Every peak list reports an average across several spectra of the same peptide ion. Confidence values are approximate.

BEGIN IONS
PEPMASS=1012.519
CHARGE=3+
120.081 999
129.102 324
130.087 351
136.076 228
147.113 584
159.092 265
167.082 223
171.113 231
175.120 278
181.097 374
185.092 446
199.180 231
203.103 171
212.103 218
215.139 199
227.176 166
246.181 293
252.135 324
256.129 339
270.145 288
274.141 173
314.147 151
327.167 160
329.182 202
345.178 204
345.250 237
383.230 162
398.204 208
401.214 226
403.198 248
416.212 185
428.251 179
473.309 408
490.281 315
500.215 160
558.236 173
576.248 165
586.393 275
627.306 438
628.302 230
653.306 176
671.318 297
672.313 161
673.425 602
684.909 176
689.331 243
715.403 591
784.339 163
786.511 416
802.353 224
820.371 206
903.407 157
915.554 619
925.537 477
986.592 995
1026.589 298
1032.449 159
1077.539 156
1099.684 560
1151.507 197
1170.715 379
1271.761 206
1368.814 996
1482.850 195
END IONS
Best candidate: TTAAAC(+57.02)LMTETPSFANPTALAELSIQVVK 99%
Chemical formula: C132H219N33O44S2; Calculated monoisotopic mass: 3034.5355 Da; Intensity explained: 72%; Backbone bonds with an ion: 22 of 28; Residues the ladder does not order: T9-T11, P12-A15
Explained peaks:
* 120.081 = imm F
* 129.102 = y1-H2O
* 130.087 = y1-NH3
* 147.113 = y1
* 185.092 = b2-H2O
* 203.103 = b2
* 212.103 = int NP
* 246.181 = y2
* 252.135 = int PTA-H2O
* 256.129 = b3-H2O
* 270.145 = int PTA
* 274.141 = b3
* 327.167 = b4-H2O
* 329.182 = int SIQ
* 345.178 = b4
* 345.250 = y3
* 383.230 = int PTAL
* 398.204 = b5-H2O
* 403.198 = int PSFA
* 416.212 = b5
* 428.251 = int SIQV
* 473.309 = y4
* 558.236 = b6-H2O
* 576.248 = b6
* 586.393 = y5
* 671.318 = b7-H2O
* 672.313 = b7-H2O isotope
* 673.425 = y6
* 684.909 = y13^2
* 689.331 = b7
* 786.511 = y7
* 802.353 = b8-H2O
* 820.371 = b8
* 903.407 = b9-H2O
* 915.554 = y8
* 986.592 = y9
* 1032.449 = b10-H2O
* 1099.684 = y10
* 1151.507 = b11
* 1170.715 = y11
* 1271.761 = y12
* 1368.814 = y13
* 1482.850 = y14

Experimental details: Sample origin: Escherichia coli. Tandem mass spectra were obtained by HCD.